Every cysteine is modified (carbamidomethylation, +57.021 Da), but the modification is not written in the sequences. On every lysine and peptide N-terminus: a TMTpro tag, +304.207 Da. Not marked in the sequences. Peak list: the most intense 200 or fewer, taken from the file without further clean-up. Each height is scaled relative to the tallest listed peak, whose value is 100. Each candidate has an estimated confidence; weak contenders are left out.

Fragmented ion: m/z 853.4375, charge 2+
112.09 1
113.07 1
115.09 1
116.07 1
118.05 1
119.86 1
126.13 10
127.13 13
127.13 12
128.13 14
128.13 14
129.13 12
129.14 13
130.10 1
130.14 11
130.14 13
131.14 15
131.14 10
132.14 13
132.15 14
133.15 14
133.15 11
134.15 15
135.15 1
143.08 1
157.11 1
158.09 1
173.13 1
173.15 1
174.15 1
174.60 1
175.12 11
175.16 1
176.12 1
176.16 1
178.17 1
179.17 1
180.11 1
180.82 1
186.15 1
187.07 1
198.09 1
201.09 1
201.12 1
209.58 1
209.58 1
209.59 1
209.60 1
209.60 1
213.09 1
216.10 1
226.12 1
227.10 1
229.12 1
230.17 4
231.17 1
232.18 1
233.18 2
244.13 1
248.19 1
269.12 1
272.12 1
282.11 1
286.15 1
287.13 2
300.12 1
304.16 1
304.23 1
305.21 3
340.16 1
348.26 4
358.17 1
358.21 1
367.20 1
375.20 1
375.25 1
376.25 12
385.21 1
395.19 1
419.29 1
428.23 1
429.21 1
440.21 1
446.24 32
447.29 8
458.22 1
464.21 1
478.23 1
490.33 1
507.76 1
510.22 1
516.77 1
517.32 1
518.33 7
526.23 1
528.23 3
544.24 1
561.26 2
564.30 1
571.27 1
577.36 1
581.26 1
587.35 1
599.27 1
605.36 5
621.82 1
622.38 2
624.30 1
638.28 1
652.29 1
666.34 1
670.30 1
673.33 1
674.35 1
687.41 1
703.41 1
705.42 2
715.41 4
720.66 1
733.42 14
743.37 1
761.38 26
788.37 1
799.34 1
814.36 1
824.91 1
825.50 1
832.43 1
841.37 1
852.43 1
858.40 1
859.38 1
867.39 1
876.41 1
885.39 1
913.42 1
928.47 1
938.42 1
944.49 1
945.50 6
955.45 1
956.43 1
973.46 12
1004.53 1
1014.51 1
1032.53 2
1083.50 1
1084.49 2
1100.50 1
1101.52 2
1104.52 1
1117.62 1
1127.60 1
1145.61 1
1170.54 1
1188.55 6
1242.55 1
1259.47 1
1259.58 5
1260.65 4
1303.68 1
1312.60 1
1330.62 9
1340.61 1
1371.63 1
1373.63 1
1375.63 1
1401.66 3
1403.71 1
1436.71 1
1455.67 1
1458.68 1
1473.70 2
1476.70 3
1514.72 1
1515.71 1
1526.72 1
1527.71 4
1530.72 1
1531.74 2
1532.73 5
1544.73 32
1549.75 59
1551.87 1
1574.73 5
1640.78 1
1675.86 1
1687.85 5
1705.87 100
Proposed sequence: AAASQPDSIDAAER
Estimated confidence: near certain
Modifications: only the fixed ones | Monoisotopic mass: 1704.8603 Da | Precursor mass error: +0.1 ppm | Share of listed intensity explained: 77% | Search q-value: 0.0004 | Source protein: 4'-phosphopantetheine phosphatase (PANK4, A0A9F2KVL7) | Neutral mass: 1704.860 Da
Fragment annotation: 112.09 imm. R-17 | 115.09 AA-28 internal | 126.13 tag reporter | 127.13 tag reporter | 127.13 tag reporter | 128.13 tag reporter | 128.13 tag reporter | 129.13 tag reporter | 129.14 tag reporter | 130.14 tag reporter | 130.14 tag reporter | 131.14 tag reporter | 131.14 tag reporter | 132.14 tag reporter | 132.15 tag reporter | 133.15 tag reporter | 133.15 tag reporter | 134.15 tag reporter | 135.15 tag reporter | 143.08 AA internal | 157.11 y1-18 | 158.09 y1-17 | 173.13 SI-28 internal | 175.12 y1 | 176.12 y1 iso1 | 187.07 DA internal | 198.09 SQ-18 internal | 201.09 AE internal | 201.12 SI internal | 213.09 PD internal | 216.10 SQ internal | 226.12 QP internal | 229.12 ID internal | 272.12 AAE internal | 282.11 PDS-18 internal | 286.15 y2-18 | 287.13 y2-17 | 300.12 PDS internal | 304.16 y2 | 305.21 whole tag | 348.26 a1 | 358.17 y3-17 | 375.20 y3 | 376.25 b1 | 419.29 a2 | 428.23 y4-18 | 429.21 y4-17 | 446.24 y4 | 447.29 b2 | 478.23 y9-18(2+) | 490.33 a3 | 518.33 b3 | 528.23 PDSID internal | 544.24 y5-17 | 561.26 y5 | 577.36 a4 | 587.35 b4-18 | 599.27 PDSIDA internal | 605.36 b4 | 674.35 y6 | 705.42 a5 | 715.41 b5-18 | 733.42 b5 | 743.37 y7-18 | 761.38 y7 | 858.40 y8-18 | 859.38 y8-17 | 876.41 y8 | 928.47 b7-17 | 945.50 b7 | 955.45 y9-18 | 956.43 y9-17 | 973.46 y9 | 1004.53 a8 | 1014.51 b8-18 | 1032.53 b8 | 1083.50 y10-18 | 1084.49 y10-17 | 1101.52 y10 | 1117.62 a9 | 1127.60 b9-18 | 1145.61 b9 | 1170.54 y11-18 | 1188.55 y11 | 1242.55 y12-17 | 1259.58 y12 | 1260.65 b10 | 1312.60 y13-18 | 1330.62 y13 | 1514.72 b13-17 | 1705.87 parent

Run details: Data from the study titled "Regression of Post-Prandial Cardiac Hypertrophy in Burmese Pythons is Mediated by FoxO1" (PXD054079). Sample: Python bivittatus. The sample: material: heart ventricle tissue; mixed: pooled feeding timepoints (TMT multiplex). For digestion, trypsin was used. Recorded on Q Exactive HF-X. The software merged each recognised isotope cluster into one peak at charge 1.